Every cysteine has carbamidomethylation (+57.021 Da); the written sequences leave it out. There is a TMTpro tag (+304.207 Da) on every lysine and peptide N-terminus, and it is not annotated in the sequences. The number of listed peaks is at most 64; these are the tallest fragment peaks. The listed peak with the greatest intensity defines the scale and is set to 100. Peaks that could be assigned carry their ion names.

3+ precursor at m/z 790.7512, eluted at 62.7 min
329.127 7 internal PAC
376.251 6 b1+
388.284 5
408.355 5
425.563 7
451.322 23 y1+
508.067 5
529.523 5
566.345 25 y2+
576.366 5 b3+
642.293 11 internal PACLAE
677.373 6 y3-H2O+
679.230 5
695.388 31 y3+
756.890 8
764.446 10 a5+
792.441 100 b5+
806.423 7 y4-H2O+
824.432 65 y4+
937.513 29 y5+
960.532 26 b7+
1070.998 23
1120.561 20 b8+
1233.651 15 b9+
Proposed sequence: ALSSEPACLAEIEEDK
Confidence in the match: 99%
Elemental formula: C89[13C]14H170N20[15N]4O36S; Matched intensity: 86%; Protein match: DNA-dependent protein kinase catalytic subunit (PRKDC, P78527); Measured neutral mass: 2369.232 Da; Peptide ends: one end was not made by the enzyme; Residues the ladder does not order: L2-S3, S4-E5, P6-A7, A10-E11

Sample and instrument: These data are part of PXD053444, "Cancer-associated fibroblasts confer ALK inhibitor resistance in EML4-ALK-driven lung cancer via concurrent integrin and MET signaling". The sample was prepared from Homo sapiens. Sample conditions: run type: fraction series; extract: whole proteome (no phospho-enrichment); tmt channels: vehicle (DMSO) or ALK inhibitor (AL1), monoculture or coculture with fibroblasts, 4 replicates each; fraction: 07. Peptides were produced with trypsin as the protease. Spectra were acquired on Q Exactive.